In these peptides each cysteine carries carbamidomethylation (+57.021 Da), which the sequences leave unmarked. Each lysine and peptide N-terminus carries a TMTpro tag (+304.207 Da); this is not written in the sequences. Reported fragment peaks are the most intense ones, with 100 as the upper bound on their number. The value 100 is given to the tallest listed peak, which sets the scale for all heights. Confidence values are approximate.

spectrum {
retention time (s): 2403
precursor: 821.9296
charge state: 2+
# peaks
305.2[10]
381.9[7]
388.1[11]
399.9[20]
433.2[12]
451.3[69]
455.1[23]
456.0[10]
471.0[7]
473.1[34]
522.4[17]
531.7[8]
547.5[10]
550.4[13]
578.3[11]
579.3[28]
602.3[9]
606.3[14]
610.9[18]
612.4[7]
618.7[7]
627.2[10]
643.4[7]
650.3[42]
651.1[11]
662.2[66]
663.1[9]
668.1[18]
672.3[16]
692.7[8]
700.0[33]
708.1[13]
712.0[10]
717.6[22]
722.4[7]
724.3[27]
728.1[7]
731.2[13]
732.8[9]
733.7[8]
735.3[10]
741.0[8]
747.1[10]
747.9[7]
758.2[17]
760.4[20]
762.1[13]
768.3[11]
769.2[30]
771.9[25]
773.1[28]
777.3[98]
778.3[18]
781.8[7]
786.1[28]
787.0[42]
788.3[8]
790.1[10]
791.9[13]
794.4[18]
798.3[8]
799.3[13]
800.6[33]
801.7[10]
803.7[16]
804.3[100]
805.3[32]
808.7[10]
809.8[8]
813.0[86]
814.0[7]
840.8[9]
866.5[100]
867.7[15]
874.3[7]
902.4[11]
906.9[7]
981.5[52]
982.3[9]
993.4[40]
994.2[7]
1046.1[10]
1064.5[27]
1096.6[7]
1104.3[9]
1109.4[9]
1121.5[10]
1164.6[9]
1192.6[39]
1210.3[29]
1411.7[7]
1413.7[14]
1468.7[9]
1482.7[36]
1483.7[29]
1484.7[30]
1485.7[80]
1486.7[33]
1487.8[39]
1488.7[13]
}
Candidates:
* QNDDSEAGAK	confident, 99%
Mods: only the fixed ones
Molecular formula: C55[13C]14H113N15[15N]4O26
Precursor error: -0.5 ppm
Intensity explained: 36%
Bond coverage: 8 of 9
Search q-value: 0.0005
Species: Homo sapiens
Precursor neutral mass: 1641.845 Da
Order not shown by the fragments: S5-E6
Assignments:
b1: 433.2
y1: 451.3
y2: 522.4
b2: 547.5
y3: 579.3
y4: 650.3
b3: 662.2
b3 isotope: 663.1
b4-NH3: 760.4
b4: 777.3
b4 isotope: 778.3
precursor-H2O++: 813.0
y6: 866.5
y7: 981.5
b6: 993.4
b6 isotope: 994.2
b7: 1064.5
y8: 1096.6
b8: 1121.5
b9: 1192.6

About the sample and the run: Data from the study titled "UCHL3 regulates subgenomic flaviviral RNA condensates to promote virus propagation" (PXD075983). The analysed material came from Homo sapiens. Sample details: strain: HEK293; material: streptavidin pulldown of cell lysate; extract: biotinylated proteins (BASU proximity labelling, streptavidin enrichment); mixed conditions: ZIKV sfRNA-BoxB or control RNA motif, Zika virus or mock infection. Protease used: trypsin. Mass spectrometer: Q Exactive HF. Fragmentation method: CID. Fragment tolerance: 0.5 m/z.